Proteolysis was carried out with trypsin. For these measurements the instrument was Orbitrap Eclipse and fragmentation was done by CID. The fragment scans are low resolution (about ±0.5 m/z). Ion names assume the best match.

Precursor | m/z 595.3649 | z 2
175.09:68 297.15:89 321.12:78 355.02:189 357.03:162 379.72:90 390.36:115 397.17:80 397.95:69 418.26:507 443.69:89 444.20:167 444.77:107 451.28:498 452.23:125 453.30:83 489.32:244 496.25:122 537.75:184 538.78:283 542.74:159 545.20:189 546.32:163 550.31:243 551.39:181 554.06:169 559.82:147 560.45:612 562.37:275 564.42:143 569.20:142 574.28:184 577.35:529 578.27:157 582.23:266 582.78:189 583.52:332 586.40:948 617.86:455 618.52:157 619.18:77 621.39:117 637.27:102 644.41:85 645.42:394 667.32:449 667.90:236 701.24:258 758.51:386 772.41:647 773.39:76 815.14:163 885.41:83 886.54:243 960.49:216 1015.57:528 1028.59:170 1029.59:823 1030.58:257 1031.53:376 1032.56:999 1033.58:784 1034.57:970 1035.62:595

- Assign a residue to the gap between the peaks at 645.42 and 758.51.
  The observed gap, 113.09, agrees with the residue mass of leucine or isoleucine (L/I), 113.08.

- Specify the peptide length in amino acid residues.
  8 residues.

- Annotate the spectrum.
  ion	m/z
parent-H2O++	586.40
y7	772.41
b7	1015.57
b1	418.26
b4	645.42
b5	758.51
y6	701.24
b2	489.32
b6	886.54
y4	545.20
b3	546.32
a1	390.36
y5	644.41
y7 13C	773.39
y1	175.09

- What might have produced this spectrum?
  [+304.2071]-LAGVLQER
Posterior probability: 0.99

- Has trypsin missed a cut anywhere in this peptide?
  Count: 0.

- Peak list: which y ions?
  y1, y4, y5, y6 and y7.